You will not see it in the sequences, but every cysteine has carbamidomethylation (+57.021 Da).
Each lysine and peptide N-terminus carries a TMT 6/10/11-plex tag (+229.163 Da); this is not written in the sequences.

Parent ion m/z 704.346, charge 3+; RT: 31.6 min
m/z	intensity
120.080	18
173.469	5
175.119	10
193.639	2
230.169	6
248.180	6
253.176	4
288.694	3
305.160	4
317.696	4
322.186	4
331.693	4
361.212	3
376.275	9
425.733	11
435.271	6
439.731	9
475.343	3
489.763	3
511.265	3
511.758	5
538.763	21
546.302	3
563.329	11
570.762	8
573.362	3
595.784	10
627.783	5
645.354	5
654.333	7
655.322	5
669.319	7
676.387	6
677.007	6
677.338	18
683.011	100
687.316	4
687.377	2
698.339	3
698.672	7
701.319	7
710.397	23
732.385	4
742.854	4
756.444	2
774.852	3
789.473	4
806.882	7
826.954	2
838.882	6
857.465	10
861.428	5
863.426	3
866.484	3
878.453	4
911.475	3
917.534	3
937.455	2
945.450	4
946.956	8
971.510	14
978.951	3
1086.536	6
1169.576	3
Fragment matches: 175.119: y1 +R; 322.186: y2 +F; 435.271: y3 +L; 563.329: y4 +Q; 710.397: y5 +F; 857.465: y6 +F; 971.510: y7 +N; 1086.536: y8 +D; 193.639: b1 2+ +R; 331.693: b3 2+ +FE; 878.453: b5 +SE; 439.731: b5 2+; 570.762: b7 2+ +M(ox)D; 627.783: b8 2+ +N; 701.319: b9 2+ +F; 774.852: b10 2+ +F; 838.882: b11 2+ +Q; 305.160: y2-NH3; 546.302: y4-NH3; 1169.576: y9-CH4SO; 645.354: b3-NH3; 732.385: b4-NH3; 861.428: b5-NH3; 683.011: precursor-CH4SO 3+; 698.339: precursor-H2O 3+; 698.672: precursor-NH3 3+; 120.080: immonium F; 230.169: tag ion
Leading candidate: RFESEM(ox)DNFFQLFR (prob. 0.99)
Calculated monoisotopic mass: 2110.0145 Da
Taxon: Chaetomium thermophilum
Residues the ladder does not order: F2-E3, S4-E5

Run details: Sample source (organism): Thermochaetoides thermophila. Conditions of this sample: strain: CGMCC 3.17990; material: mycelium; medium: CCM medium; time: 3 days growth; temperature: 30, 50 and 55 °C mixed in one TMT set; fraction: 11. Proteolysis was carried out with trypsin. Spectra from Q Exactive Plus, fragmentation method HCD.